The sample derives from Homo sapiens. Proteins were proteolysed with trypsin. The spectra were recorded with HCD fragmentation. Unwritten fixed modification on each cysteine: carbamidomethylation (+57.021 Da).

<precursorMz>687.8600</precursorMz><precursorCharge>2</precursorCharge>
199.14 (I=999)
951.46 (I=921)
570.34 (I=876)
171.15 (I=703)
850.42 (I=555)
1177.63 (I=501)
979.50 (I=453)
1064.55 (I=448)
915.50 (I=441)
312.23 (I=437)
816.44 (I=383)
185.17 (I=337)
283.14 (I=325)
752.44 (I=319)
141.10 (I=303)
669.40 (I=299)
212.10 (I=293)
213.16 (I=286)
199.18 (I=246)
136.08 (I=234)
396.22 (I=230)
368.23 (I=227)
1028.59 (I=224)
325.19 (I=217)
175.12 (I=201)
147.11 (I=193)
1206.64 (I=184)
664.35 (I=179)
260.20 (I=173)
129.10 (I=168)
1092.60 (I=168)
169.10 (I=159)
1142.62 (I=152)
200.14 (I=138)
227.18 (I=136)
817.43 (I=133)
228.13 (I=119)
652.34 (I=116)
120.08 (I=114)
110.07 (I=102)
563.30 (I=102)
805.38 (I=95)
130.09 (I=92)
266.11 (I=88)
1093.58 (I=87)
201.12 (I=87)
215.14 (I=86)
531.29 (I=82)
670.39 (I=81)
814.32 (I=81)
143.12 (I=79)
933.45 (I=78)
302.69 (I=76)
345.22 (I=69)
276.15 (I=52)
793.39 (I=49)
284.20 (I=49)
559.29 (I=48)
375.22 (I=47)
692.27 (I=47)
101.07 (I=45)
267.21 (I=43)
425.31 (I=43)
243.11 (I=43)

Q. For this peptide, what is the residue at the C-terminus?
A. Arginine (R)

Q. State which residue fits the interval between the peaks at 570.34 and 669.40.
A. Measured gap 99.06 versus residue mass 99.07: a match to valine (V).

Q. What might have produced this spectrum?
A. APNLYM[Oxidation]VPQGIR [almost certain]

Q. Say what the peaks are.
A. y5 570.34 | y8 979.50 | y8-CH4SO 915.50 | y7 816.44 | b3 283.14 | y7-CH4SO 752.44 | a2 141.10 | y6 669.40 | immonium Y 136.08 | b4 396.22 | a4 368.23 | y9-CH4SO 1028.59 | internal PNL 325.19 | y1 175.12 | y10 1206.64 | y9 1092.60 | b2 169.10 | y11^2 652.34 | b3-NH3 266.11 | a5 531.29 | y3 345.22 | b5 559.29 | immonium Q 101.07

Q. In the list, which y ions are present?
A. y1, y3, y5, y6, y7, y8, y9, y10 and y11.

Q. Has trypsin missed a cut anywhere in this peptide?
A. No, none.